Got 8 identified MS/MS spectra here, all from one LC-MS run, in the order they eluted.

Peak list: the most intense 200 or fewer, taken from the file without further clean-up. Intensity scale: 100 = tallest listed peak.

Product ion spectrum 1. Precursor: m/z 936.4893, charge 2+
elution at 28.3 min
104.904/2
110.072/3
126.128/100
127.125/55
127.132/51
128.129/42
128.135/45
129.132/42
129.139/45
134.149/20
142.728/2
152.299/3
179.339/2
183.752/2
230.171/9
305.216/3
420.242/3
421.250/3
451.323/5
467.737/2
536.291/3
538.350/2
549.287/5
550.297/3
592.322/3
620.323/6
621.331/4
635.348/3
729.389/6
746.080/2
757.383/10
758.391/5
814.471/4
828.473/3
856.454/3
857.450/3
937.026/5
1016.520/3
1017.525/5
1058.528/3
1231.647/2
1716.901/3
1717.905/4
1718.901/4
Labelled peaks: 110.072 imm. H, 126.128 reporter ion, 127.125 reporter ion, 127.132 reporter ion, 128.129 reporter ion, 128.135 reporter ion, 129.132 reporter ion, 129.139 reporter ion, 134.149 reporter ion, 305.216 intact tag, 420.242 b1+, 451.323 y1+, 538.350 y2+, 549.287 b2+, 592.322 a3+, 620.323 b3+, 621.331 b3+ isotope, 729.389 a4+, 757.383 b4+, 758.391 b4+ isotope, 814.471 y4+, 856.454 b5+, 857.450 b5+ isotope, 1016.520 y6+, 1058.528 b7+
Plausible peptides:
  (+304.21)-DEAHVSDEFSK(+304.21) 99%
From protein: Reticulon-4 (Rtn4, Q99P72)

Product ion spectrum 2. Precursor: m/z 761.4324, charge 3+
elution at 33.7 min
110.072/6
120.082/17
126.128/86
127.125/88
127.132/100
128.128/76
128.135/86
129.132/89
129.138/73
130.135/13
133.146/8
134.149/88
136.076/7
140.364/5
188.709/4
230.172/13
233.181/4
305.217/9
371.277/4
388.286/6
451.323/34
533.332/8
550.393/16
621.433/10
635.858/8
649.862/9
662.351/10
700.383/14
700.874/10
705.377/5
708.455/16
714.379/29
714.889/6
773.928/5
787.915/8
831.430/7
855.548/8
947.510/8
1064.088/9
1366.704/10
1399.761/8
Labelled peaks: 120.082 imm. F, 126.128 reporter ion, 127.125 reporter ion, 127.132 reporter ion, 128.128 reporter ion, 128.135 reporter ion, 129.132 reporter ion, 129.138 reporter ion, 130.135 reporter ion, 133.146 reporter ion, 134.149 reporter ion, 136.076 imm. Y, 305.217 intact tag, 451.323 y1+, 550.393 y2+, 621.433 y3+, 649.862 b9++, 705.377 b10-H2O++, 708.455 y4+, 714.379 b10++, 787.915 b11++, 831.430 b12++, 855.548 y5+
Plausible peptides:
  (+304.21)-RQTYLSSGTEFSAVK(+304.21) 90%
From protein: Contactin-associated protein-like 4 (Cntnap4, Q99P47)

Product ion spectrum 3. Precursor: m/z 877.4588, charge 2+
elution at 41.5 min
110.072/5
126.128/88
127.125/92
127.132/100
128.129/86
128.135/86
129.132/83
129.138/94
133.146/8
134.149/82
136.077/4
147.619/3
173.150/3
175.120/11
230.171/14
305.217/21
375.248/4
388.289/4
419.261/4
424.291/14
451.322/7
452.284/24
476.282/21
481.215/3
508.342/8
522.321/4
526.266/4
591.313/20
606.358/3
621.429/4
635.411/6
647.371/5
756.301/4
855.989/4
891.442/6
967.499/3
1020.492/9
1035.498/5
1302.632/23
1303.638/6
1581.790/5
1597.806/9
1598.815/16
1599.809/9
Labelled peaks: 126.128 reporter ion, 127.125 reporter ion, 127.132 reporter ion, 128.129 reporter ion, 128.135 reporter ion, 129.132 reporter ion, 129.138 reporter ion, 133.146 reporter ion, 134.149 reporter ion, 175.120 y1+, 305.217 intact tag, 424.291 a1+, 452.284 b1+, 476.282 y4+, 526.266 int PGLSGN, 591.313 y5+, 606.358 b3+, 1302.632 y13+, 1303.638 y13+ isotope
Plausible peptides:
  (+304.21)-FPGLSGNADDTLSR 90%
From protein: Prickle-like protein 1 (Prickle1, Q3U5C7)

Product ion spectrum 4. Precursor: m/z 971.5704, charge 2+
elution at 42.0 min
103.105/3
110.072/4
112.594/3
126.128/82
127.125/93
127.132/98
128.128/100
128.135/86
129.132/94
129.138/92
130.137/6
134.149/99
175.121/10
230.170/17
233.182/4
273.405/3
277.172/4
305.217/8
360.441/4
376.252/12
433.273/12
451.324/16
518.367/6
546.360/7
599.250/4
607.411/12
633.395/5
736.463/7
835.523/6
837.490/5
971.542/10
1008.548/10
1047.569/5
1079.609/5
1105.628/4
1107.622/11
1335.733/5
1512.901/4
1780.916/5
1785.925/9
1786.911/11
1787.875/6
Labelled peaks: 126.128 reporter ion, 127.125 reporter ion, 127.132 reporter ion, 128.128 reporter ion, 128.135 reporter ion, 129.132 reporter ion, 129.138 reporter ion, 130.137 reporter ion, 134.149 reporter ion, 305.217 intact tag, 376.252 b1+, 433.273 b2+, 451.324 y1+, 518.367 a3+, 546.360 b3+, 607.411 y3+, 633.395 b4+, 736.463 y4+, 835.523 y5+, 837.490 b6+, 1008.548 b9+, 1107.622 b10+, 1335.733 b12+
Plausible peptides:
  (+304.21)-AGISGFGGGVVEGVK(+304.21) 99%
From protein: Transmembrane and coiled-coil domains protein 2 (Tmcc2, Q80W04)

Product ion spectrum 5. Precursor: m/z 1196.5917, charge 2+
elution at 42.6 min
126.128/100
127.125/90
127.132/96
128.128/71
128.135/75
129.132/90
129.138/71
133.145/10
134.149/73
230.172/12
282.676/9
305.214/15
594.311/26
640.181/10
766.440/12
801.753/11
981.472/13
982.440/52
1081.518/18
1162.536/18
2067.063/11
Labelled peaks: 126.128 reporter ion, 127.125 reporter ion, 127.132 reporter ion, 128.128 reporter ion, 128.135 reporter ion, 129.132 reporter ion, 129.138 reporter ion, 133.145 reporter ion, 134.149 reporter ion, 305.214 intact tag, 594.311 b3+, 766.440 y4+, 982.440 b6+, 1081.518 b7+
Plausible peptides:
  (+304.21)-SSDSWDVWGSGSASNNK(+304.21) 90%
From protein: ADP-ribosylation factor GTPase-activating protein 1 (Arfgap1, Q9EPJ9)

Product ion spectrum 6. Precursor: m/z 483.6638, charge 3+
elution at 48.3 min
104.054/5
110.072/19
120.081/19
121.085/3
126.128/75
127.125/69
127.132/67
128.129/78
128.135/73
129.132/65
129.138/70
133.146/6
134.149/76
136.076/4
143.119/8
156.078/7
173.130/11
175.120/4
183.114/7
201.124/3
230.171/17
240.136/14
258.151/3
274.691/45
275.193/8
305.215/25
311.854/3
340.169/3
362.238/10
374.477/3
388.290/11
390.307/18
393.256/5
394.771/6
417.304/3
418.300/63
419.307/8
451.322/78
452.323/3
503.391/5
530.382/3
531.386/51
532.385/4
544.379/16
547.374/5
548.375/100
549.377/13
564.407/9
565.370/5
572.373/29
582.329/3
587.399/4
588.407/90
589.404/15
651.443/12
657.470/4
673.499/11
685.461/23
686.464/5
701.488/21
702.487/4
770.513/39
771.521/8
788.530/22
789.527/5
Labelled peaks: 126.128 reporter ion, 127.125 reporter ion, 127.132 reporter ion, 128.129 reporter ion, 128.135 reporter ion, 129.132 reporter ion, 129.138 reporter ion, 133.146 reporter ion, 134.149 reporter ion, 173.130 int IS-CO, 183.114 int IS-H2O, 201.124 int IS, 274.691 y2++, 275.193 y2++ isotope, 305.215 intact tag, 390.307 a1+, 418.300 b1+, 419.307 b1+ isotope, 451.322 y1+, 452.323 y1+ isotope, 503.391 a2+, 531.386 b2+, 532.385 b2+ isotope, 548.375 y2+, 549.377 y2+ isotope, 588.407 b3+, 673.499 a4+, 701.488 b4+, 702.487 b4+ isotope, 770.513 b5-H2O+, 771.521 b5-H2O+ isotope, 788.530 b5+, 789.527 b5+ isotope
Plausible peptides:
  (+304.21)-LIGISLPK(+304.21) 99%
From protein: Receptor-type tyrosine-protein phosphatase eta (Ptprj, Q64455)

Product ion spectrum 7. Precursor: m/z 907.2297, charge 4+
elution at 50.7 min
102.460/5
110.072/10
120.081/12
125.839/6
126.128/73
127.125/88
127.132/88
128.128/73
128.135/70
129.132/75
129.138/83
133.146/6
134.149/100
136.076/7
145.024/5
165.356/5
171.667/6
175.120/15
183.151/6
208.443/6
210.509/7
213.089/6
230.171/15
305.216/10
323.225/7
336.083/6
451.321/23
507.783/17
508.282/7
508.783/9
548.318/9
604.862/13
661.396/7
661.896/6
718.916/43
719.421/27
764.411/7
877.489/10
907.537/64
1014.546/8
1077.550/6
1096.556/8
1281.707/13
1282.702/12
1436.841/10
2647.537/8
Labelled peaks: 120.081 imm. F, 126.128 reporter ion, 127.125 reporter ion, 127.132 reporter ion, 128.128 reporter ion, 128.135 reporter ion, 129.132 reporter ion, 129.138 reporter ion, 133.146 reporter ion, 134.149 reporter ion, 136.076 imm. Y, 175.120 y1+, 213.089 int DP, 305.216 intact tag, 507.783 y5++, 508.282 y5++ isotope, 548.318 b6++, 604.862 b7++, 661.396 b8++, 661.896 b8++ isotope, 718.916 b9++, 719.421 b9++ isotope
Plausible peptides:
  (+304.21)-FNRYPLIIDPSGQATEFIMNEYK(+304.21)DR 90%
From protein: Cytoplasmic dynein 1 heavy chain 1 (Dync1h1, Q9JHU4)

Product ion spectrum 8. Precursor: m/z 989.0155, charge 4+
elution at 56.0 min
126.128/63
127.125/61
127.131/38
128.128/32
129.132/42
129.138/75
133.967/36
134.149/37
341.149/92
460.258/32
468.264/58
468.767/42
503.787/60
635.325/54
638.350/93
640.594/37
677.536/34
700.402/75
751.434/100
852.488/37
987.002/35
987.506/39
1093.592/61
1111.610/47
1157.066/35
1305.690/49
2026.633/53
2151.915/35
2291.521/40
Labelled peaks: 126.128 reporter ion, 127.125 reporter ion, 127.131 reporter ion, 128.128 reporter ion, 129.132 reporter ion, 129.138 reporter ion, 134.149 reporter ion, 341.149 int PQD, 635.325 y5+, 638.350 b3+, 751.434 b4+, 852.488 b5+, 987.002 y17++, 987.506 y17++ isotope, 1093.592 b8-H2O+, 1111.610 b8+, 1157.066 y20++, 1305.690 y11+
Plausible peptides:
  (+304.21)-GEFLTTASMVSVLPQDPSLPC(+57.02)IHLFTATPHPER 90%
From protein: Secernin-3 (Scrn3, Q3TMH2)

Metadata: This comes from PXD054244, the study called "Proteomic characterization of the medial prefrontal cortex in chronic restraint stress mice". The sample comes from Mus musculus. The sample: material: medial prefrontal cortex. Protein digestion was performed with trypsin. The peptides were measured on Orbitrap Fusion Lumos.